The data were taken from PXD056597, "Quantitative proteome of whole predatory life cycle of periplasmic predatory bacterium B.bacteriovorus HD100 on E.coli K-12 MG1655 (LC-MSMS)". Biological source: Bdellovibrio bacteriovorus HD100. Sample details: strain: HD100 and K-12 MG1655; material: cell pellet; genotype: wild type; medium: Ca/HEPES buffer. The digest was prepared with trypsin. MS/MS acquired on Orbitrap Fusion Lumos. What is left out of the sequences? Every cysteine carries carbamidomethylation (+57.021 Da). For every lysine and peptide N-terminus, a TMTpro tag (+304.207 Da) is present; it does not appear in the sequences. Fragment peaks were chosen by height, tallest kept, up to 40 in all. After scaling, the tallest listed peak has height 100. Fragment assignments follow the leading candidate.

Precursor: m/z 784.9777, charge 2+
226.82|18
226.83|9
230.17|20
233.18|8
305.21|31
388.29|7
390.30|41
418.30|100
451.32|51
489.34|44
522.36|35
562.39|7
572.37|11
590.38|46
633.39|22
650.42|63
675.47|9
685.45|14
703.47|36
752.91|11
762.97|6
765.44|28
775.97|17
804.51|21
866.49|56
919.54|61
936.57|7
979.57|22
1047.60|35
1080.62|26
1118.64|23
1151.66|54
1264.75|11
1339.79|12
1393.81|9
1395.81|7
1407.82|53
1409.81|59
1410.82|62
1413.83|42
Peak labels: b1 at 418.30; y3 at 650.42; b6 at 919.54; y5 at 866.49; y8 at 1151.66; y1 at 451.32; b3 at 590.38; b2 at 489.34; a1 at 390.30; b4 at 703.47; y2 at 522.36; b7 at 1047.60; intact tag at 305.21; y4 at 765.44; y7 at 1080.62; b8 at 1118.64; y6 at 979.57; y3-NH3 at 633.39; b5 at 804.51; prec-H2O 2+ at 775.97; b4-H2O at 685.45; b3-H2O at 572.37; a4 at 675.47; a3 at 562.39
Suggested sequence: IATITDQAK - 0.99
Modified residues: only the fixed ones
Calculated monoisotopic mass: 1567.9431 Da
Mass error: -1.4 ppm
Cleavages seen: 8 of 8
Taxon: Bdellovibrio bacteriovorus
Measured neutral mass: 1567.941 Da